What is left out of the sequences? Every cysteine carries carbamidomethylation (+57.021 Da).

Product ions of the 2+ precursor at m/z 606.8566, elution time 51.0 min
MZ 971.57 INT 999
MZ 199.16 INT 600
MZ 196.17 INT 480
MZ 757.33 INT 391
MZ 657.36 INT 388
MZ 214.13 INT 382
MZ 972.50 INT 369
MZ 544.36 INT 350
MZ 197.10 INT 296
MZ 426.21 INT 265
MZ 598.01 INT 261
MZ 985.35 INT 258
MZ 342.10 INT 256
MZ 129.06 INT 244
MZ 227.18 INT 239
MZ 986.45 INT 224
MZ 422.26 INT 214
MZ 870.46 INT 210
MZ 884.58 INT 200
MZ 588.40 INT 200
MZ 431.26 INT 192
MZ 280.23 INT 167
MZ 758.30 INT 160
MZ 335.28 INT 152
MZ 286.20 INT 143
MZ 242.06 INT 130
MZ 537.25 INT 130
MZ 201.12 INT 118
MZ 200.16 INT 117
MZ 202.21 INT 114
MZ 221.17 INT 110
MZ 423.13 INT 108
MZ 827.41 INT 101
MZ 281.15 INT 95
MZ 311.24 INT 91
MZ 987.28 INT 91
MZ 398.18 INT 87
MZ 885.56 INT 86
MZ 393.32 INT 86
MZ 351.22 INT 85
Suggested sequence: QISGGLLLQQR
Confidence: 99%
Modifications: none
Chemical formula: C52H93N17O16
Monoisotopic mass: 1211.6986 Da
Backbone bonds with an ion: 6 of 10
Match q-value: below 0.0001
From protein: Bifunctional purine biosynthesis protein PurH (purH, I7GFE4)
Measured neutral mass: 1211.699 Da
Order not fixed by the main ion series: Q1-I2, G5-L6, Q9-R11
Identified fragments:
mz,ion
214.13,a2
242.06,b2
286.20,y2-NH3
311.24,b3-H2O
426.21,b5-NH3
431.26,y3
544.36,y4
598.01,precursor-H2O++
657.36,y5
827.41,y7
884.58,y8
885.56,y8 isotope
971.57,y9
972.50,y9 isotope

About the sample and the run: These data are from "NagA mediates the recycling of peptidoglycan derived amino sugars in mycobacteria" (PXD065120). organism=Mycolicibacterium smegmatis. Sample details: material: whole cells; medium: Middlebrook 7H9; time: mid-exponential phase (OD600 0.8); genotype: nagA deletion mutant. The proteins underwent trypsin digestion. MS/MS acquired on Orbitrap Fusion. Fragment m/z values are accurate only to about 0.5.